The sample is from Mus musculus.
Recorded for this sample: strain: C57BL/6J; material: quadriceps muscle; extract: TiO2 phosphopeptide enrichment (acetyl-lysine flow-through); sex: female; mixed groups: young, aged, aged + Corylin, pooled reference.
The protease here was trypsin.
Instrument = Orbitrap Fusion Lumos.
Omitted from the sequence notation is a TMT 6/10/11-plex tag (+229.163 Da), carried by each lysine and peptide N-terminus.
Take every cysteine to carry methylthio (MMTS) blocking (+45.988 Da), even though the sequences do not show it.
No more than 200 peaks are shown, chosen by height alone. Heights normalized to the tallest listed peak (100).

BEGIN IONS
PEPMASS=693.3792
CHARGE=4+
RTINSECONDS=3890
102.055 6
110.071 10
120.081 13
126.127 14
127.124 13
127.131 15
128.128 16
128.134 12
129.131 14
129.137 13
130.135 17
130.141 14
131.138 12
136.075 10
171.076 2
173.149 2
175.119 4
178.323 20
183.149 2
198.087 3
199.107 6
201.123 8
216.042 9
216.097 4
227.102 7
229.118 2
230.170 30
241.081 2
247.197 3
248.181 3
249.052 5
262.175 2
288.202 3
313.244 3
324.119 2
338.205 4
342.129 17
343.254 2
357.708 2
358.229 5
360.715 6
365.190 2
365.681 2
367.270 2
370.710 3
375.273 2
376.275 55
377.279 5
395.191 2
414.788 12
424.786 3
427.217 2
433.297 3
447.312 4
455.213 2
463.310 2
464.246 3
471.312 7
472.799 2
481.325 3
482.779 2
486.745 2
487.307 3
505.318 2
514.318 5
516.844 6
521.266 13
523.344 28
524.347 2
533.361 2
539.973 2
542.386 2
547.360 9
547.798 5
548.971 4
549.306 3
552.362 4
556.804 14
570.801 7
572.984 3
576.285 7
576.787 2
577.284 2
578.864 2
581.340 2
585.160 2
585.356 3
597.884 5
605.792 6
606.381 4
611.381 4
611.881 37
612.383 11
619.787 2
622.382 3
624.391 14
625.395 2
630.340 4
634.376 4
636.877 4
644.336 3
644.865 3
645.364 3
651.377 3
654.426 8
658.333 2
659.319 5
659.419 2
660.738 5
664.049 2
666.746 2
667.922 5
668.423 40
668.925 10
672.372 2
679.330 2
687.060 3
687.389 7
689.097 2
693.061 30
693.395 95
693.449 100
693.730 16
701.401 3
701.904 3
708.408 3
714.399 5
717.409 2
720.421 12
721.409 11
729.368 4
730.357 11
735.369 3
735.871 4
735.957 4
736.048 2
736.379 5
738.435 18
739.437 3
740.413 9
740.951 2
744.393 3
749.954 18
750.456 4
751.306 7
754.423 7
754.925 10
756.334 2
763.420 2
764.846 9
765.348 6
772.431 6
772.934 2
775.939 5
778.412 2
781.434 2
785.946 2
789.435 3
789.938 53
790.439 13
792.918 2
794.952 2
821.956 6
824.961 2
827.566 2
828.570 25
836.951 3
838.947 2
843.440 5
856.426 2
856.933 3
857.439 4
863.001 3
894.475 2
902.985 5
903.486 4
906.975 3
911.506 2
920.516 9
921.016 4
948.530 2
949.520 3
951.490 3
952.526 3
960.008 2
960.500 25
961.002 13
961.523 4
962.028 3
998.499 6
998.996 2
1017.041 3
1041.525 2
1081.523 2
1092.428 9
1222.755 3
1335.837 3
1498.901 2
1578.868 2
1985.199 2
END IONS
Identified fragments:
- 102.06: immonium E
- 120.08: immonium F
- 126.13: reporter
- 127.12: reporter
- 127.13: reporter
- 128.13: reporter
- 128.13: reporter
- 129.13: reporter
- 129.14: reporter
- 130.14: reporter
- 130.14: reporter
- 131.14: reporter
- 136.08: immonium Y
- 198.09: NT-H2O internal
- 199.11: PE-CO internal
- 201.12: DI-CO internal
- 216.04: immonium Y(ph)
- 216.10: NT internal
- 227.10: PE internal
- 229.12: DI internal
- 230.17: intact tag
- 262.18: y2^2+
- 324.12: PED-H2O internal
- 342.13: PED internal
- 358.23: b1
- 360.72: y4-H2O^2+
- 376.28: y1
- 377.28: y1 isotope
- 395.19: PPAE internal
- 414.79: b3^2+
- 455.21: PEDI internal
- 463.31: b4^2+
- 471.31: b2
- 523.34: y2
- 524.35: y2 isotope
- 547.36: b6^2+
- 585.16: Y[Phospho]PED internal
- 606.38: y3-H2O
- 611.88: b7^2+
- 612.38: b7^2+ isotope
- 624.39: y3
- 625.40: y3 isotope
- 659.42: b8-H2O^2+
- 668.42: b8^2+
- 668.93: b8^2+ isotope
- 720.42: y4-H2O
- 721.41: y4-NH3
- 738.44: y4
- 739.44: y4 isotope
- 751.31: PPAELY[Phospho] internal
- 789.94: b9^2+
- 790.44: b9^2+ isotope
- 828.57: b3
- 894.48: b11-NH3^2+
- 902.99: b11^2+
- 903.49: b11^2+ isotope
- 948.53: y6-H2O
- 949.52: y6-NH3
- 951.49: b12-H2O^2+
- 960.50: b12^2+
- 961.00: b12^2+ isotope
- 1017.04: b13^2+
- 1222.76: b7
- 1335.84: b8
- 1578.87: b9
Plausible peptides: {"QLKPPAELY[Phospho]PEDINTFK": "confident, 99%"}
Bonds covered: 14 of 16
Protein's organism: Mus musculus
Measured neutral mass: 2769.488 Da